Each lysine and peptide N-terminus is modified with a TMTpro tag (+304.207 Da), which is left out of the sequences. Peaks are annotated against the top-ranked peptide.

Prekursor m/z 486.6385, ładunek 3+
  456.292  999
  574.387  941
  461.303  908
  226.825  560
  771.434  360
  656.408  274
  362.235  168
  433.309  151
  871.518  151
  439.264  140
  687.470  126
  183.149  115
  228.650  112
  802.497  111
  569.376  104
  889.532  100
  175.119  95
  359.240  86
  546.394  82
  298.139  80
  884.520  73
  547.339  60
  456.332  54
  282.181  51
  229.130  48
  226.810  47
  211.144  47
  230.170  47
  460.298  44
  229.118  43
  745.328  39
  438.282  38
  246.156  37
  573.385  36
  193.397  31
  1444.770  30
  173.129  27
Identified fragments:
y1 175.119
internal-LP-CO 183.149
internal-LP 211.144
y4++ 228.650
internal-LD 229.118
y2-NH3 229.130
y2 246.156
internal-PIA 282.181
y3 359.240
b1 362.235
a2 433.309
y4-H2O 438.282
y4-NH3 439.264
y4 456.292
b2 461.303
a3 546.394
y5 569.376
b3 574.387
y6 656.408
b4 687.470
y7 771.434
b5 802.497
b6-H2O 871.518
y8 884.520
b6 889.532
Shortlist:
- GVILDSLPIAR, very high
PTMs: only the fixed ones | Formula: C60[13C]7H117N15[15N]2O18 | Precursor mass error: -0.1 ppm | Matched intensity: 84% | Bonds covered: 10 of 10 | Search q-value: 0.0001 | From protein: DNA polymerase III subunit epsilon (B9G79_00535, A0A1Z3N3W2) | Organism: Bdellovibrio bacteriovorus | Neutral mass: 1456.894 Da | Order taken from the database: none

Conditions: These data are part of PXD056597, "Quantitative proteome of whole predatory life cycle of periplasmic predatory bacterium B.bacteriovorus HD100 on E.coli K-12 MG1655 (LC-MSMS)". Species: Bdellovibrio bacteriovorus HD100. Recorded for this sample: strain: HD100 and K-12 MG1655; material: cell pellet; genotype: wild type; medium: Ca/HEPES buffer. The digesting enzyme was trypsin. Acquisition instrument: Orbitrap Fusion Lumos.